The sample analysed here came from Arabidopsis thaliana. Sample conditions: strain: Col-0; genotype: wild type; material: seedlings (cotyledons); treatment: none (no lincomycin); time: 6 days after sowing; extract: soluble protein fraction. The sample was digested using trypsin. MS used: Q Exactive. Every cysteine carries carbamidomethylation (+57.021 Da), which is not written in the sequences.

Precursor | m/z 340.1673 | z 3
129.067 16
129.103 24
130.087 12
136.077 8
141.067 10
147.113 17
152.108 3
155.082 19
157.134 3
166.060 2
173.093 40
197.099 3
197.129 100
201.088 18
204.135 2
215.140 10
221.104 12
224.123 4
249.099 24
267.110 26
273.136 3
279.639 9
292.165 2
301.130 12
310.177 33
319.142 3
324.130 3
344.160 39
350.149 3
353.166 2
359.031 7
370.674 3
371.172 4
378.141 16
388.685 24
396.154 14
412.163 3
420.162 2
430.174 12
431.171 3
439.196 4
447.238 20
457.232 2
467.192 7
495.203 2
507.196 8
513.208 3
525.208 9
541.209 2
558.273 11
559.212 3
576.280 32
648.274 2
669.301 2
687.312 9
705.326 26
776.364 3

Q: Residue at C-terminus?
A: K = lysine.

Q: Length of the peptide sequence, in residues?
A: Residues: 8.

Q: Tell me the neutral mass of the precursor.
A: First m/z − 1.00728, then × 3: 1017.480 Da.

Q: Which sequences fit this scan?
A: {"ELAEEHYK": "99%"}

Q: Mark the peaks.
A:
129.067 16 none
129.103 24 y1-H2O
130.087 12 y1-NH3
136.077 8 Y immonium
141.067 10 none
147.113 17 y1
152.108 3 none
155.082 19 none
157.134 3 none
166.060 2 none
173.093 40 none
197.099 3 none
197.129 100 none
201.088 18 none
204.135 2 none
215.140 10 a2
221.104 12 none
224.123 4 y3²⁺
249.099 24 none
267.110 26 none
273.136 3 none
279.639 9 y4-H2O²⁺
292.165 2 y2-H2O
301.130 12 none
310.177 33 y2
319.142 3 none
324.130 3 none
344.160 39 y5-H2O²⁺
350.149 3 none
353.166 2 y5²⁺
359.031 7 none
370.674 3 none
371.172 4 none
378.141 16 int(EEH-H2O)
388.685 24 y6²⁺
396.154 14 int(EEH)
412.163 3 int(EHY-H2O)
420.162 2 none
430.174 12 int(EHY)
431.171 3 none
439.196 4 none
447.238 20 y3
457.232 2 none
467.192 7 int(AEEH)
495.203 2 none
507.196 8 none
513.208 3 none
525.208 9 none
541.209 2 none
558.273 11 y4-H2O
559.212 3 none
576.280 32 y4
648.274 2 none
669.301 2 none
687.312 9 y5-H2O
705.326 26 y5
776.364 3 y6

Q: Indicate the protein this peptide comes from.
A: Nucleoside diphosphate kinase II, chloroplastic (NDPK2, O64903), residues 125 to 132; it is shared, with other genes numbering 1.

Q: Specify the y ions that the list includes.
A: y1, y2, y3, y4, y5 and y6.

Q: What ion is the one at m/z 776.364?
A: The signal at m/z 776.364 is annotated y6: the last 6 residues (AEEHYK), charge 1+.